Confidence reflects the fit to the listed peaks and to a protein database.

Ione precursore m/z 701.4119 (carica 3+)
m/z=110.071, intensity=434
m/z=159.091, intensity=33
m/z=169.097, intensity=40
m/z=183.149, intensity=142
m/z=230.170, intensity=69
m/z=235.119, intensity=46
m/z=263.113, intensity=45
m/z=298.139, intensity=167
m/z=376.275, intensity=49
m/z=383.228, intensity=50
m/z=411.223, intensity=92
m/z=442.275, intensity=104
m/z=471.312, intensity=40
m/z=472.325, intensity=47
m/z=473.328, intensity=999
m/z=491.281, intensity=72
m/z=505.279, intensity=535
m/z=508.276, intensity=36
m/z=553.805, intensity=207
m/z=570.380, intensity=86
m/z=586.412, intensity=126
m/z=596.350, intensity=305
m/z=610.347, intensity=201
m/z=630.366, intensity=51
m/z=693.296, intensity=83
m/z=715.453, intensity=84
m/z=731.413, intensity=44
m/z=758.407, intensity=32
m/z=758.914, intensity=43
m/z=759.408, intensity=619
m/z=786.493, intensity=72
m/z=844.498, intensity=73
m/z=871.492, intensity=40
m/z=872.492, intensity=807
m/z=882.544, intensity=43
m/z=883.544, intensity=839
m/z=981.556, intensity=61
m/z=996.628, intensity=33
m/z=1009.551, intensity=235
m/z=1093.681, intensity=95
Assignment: [TMT6plex]-ELGTEIHPIPAEIPK[TMT6plex]
Match probability: 0.98
Close rivals: n/a
Molecular formula: C91[13C]8H162N20[15N]2O27
Calculated monoisotopic mass: 2101.2189 Da
Error: -2.4 ppm
Share of listed intensity explained: 86%
Bond coverage: 11 of 14
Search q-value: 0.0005
Organism: Chaetomium thermophilum
Identified fragments: 473.328 [y2]; 883.544 [y6]; 872.492 [b6]; 759.408 [b5]; 505.279 [b7++]; 110.071 [Imm-H]; 1009.551 [b7]; 553.805 [b8++]; 610.347 [b9++]; 298.139 [int PAE]; 586.412 [y3]; 442.275 [y6++]; 1093.681 [y8]; 411.223 [int IPAE]; 715.453 [y4]; 844.498 [a6]; 786.493 [y5]; 230.170 [cleaved tag]; 981.556 [a7]; 630.366 [b4]; 376.275 [y1]; 235.119 [int HP]; 731.413 [a5]; 758.914 [b12++]; 169.097 [int PA]; 508.276 [int PIPAE]; 996.628 [y7]

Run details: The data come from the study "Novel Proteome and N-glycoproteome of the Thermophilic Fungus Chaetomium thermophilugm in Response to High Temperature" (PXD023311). Biological source: Thermochaetoides thermophila. The sample: strain: CGMCC 3.17990; material: mycelium; medium: CCM medium; time: 3 days growth; temperature: 30, 50 and 55 °C mixed in one TMT set; fraction: 16. Proteins were subjected to digestion with trypsin. Spectra were acquired by HCD fragmentation; the instrument was Q Exactive Plus.